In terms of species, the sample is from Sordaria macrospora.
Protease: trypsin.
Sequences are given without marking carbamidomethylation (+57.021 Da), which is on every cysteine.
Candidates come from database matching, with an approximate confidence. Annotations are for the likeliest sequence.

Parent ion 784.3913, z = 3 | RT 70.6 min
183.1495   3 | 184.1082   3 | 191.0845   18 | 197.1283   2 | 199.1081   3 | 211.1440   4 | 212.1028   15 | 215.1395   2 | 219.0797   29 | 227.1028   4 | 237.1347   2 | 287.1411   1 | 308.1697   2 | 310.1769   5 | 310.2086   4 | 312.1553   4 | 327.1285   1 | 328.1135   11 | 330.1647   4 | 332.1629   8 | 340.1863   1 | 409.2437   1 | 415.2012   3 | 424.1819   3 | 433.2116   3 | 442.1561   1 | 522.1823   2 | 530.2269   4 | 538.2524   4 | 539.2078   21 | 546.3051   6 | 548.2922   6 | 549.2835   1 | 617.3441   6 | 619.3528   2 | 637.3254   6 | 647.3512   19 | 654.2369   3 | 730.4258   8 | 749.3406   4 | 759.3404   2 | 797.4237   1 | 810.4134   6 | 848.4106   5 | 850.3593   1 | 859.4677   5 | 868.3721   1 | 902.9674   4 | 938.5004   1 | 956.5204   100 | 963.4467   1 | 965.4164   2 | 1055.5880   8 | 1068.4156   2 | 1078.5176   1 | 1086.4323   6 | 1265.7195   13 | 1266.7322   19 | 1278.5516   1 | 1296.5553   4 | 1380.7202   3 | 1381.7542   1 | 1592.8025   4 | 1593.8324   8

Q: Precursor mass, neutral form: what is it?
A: By the relation M = (m/z − 1.00728) × 3, M is 2350.152 Da.

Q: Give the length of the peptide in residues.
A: Peptide length = 21 residues.

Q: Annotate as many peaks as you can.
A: 310.18 y2+; 409.24 y3+; 546.31 y4+; 617.34 y5+; 730.43 y6+; 859.47 y7+; 956.52 y8+; 1055.59 y9+; 1265.72 y11+; 219.08 b2+; 332.16 b3+; 433.21 b4+; 759.34 b7+; 1086.43 b10+; 1296.56 b12+; 938.50 y8-H2O+; 415.20 b4-H2O+; 530.23 b5-H2O+; 1068.42 b10-H2O+; 1278.55 b12-H2O+; 963.45 b18-NH3++; 191.08 a2+; 183.15 internal PL-CO; 184.11 internal PN-CO; 197.13 internal VP; 199.11 internal PE-CO; 211.14 internal PL; 212.10 internal PN; 215.14 internal LT; 227.10 internal PE; 237.13 internal HV; 308.17 internal AHV; 312.16 internal LTD-H2O; 327.13 internal DPN; 328.11 internal PDD; 330.16 internal LTD; 340.19 internal PEI; 424.18 internal DPNP; 442.16 internal NPDD; 538.25 internal PDDPL; 539.21 internal PNPDD; 647.35 internal PEIAHV; 1266.73 y11+ isotope

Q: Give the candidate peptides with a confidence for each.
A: SMLTDPNPDDPLVPEIAHVYK
Probability: 0.99